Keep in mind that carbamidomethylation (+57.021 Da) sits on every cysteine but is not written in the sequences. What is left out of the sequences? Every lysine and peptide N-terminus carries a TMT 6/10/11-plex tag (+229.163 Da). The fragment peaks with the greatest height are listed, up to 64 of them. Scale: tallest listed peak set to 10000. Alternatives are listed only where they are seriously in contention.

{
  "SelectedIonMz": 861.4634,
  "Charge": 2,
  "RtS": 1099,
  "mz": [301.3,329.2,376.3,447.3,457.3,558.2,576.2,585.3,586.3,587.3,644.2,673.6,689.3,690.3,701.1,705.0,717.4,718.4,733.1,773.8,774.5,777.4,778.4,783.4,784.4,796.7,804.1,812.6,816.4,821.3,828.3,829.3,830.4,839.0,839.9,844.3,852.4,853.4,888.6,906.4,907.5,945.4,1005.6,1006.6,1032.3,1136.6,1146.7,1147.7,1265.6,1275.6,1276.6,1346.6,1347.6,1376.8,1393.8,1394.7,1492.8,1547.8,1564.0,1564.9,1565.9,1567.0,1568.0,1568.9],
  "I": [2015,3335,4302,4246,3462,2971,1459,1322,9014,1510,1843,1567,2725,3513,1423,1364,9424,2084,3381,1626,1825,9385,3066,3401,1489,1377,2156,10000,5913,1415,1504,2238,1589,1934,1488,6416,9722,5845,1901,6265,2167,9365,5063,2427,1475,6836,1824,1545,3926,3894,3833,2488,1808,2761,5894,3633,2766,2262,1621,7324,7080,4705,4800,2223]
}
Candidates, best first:
1. VQEMVESNEAK [almost certain, 99%]
Elemental formula: C67[13C]8H126N16[15N]2O25S
Calculated mass: 1720.9071 Da
Error: +3.0 ppm
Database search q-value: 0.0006
Protein match: GTPase-activating protein and VPS9 domain-containing protein 1 (GAPVD1, Q14C86)
Protein positions: 247-257
Neutral mass: 1720.912 Da
Order not fixed by the main ion series: none
Assigned peaks: a_1+ 301.3, b_1+ 329.2, y_1+ 376.3, y_2+ 447.3, b_2+ 457.3, a_3+ or y_3-H2O+ 558.2, b_3+ 586.3, b_3+ isotope 587.3, a_4+ 689.3, y_4+ 690.3, b_4+ 717.4, b_4+ isotope 718.4, y_5+ 777.4, y_5+ isotope 778.4, b_5+ 816.4, precursor-H2O++ 852.4, y_6+ 906.4, y_6+ isotope 907.5, b_6+ 945.4, y_7+ 1005.6, y_7+ isotope 1006.6, y_8+ 1136.6, b_8+ 1146.7, b_8+ isotope 1147.7, y_9+ 1265.6, b_9+ 1275.6, b_9+ isotope 1276.6, b_10+ 1346.6, b_10+ isotope 1347.6, y_10+ 1393.8, y_10+ isotope 1394.7

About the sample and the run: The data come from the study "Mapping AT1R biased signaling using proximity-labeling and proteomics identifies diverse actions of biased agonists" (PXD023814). The material is from Homo sapiens. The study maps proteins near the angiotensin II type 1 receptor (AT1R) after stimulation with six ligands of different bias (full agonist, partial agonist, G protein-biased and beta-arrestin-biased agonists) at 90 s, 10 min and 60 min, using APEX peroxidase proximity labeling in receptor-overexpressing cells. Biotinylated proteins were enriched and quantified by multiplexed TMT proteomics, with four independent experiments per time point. Experimental condition: material: cells (streptavidin-enriched proximity-labeled proteins); genotype: doxycycline-inducible AT1R-APEX overexpression; extract: biotin-streptavidin enrichment; method: TMT multiplexed labeling, Orbitrap. The proteins underwent trypsin digestion. Precursor fragmentation: CID. MS2 resolution: low (0.5 m/z tolerance).